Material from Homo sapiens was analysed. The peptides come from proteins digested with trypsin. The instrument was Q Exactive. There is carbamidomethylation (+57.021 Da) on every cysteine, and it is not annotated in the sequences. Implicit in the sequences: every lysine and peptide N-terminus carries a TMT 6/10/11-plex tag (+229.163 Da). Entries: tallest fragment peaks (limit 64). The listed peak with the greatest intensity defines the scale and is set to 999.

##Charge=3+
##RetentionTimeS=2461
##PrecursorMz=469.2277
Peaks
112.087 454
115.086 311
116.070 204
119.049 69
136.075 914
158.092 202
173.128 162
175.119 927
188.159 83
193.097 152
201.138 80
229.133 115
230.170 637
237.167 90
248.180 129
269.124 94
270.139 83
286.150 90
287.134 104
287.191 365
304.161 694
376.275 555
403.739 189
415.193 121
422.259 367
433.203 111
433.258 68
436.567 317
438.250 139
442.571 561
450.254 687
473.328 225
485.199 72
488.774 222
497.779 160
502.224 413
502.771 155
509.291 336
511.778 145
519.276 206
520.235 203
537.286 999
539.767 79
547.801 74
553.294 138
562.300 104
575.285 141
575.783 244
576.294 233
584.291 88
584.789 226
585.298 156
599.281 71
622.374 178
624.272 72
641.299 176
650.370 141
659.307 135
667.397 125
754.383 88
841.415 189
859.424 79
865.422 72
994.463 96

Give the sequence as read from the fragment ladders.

The uncharged mass of the precursor at m/z 469.2277 (3+) is 1404.661 Da.

y ladder, read from the C-terminal end, beginning with water plus a proton (19.018):
y1 175.119: +156.101 = R
y2 304.161: +129.042 = E
y3 433.203: +129.042 = E
The gap from the last y ion to the whole peptide (MH+) is 972.47, which corresponds to a gap of unknown composition

b fragments, read from the N-terminus, starting with one proton (1.007):
b1 287.191: +286.184 = G with the terminal +229.16
b2 450.254: +163.063 = Y
b3 537.286: +87.032 = S
b4 650.370: +113.084 = L/I

Between the cleavages of b 650.370 and y 433.203, by the precursor mass: 323.10 = a mass that would fit C(+57.02) + Y

Together the steps give GYSL{323.10}EER, with each open stretch written as its mass. L is written for L/I.

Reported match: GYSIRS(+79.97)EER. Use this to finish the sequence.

323.10 = RS(+79.97) (calculated 323.099)
Total: 1404.660 Da calculated, 1404.661 Da from the precursor.

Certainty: 0.99
Interpreted peaks:
b3 537.286
y1 175.119
imm(Y) 136.075
y2 304.161
b2 450.254
tag ion 230.170
imm(R-NH3) 112.087
y4-H3PO4 502.224
a2 422.259
b1 287.191
a3 509.291
precursor-H3PO4 3+ 436.567
b3-H2O 519.276
y1-NH3 158.092
b5 2+ 403.739
a4 622.374
b7-H3PO4 2+ 502.771
b4 650.370
b6-H3PO4 2+ 438.250
y3-H2O 415.193
y3 433.203
y2-NH3 287.134
y2-H2O 286.150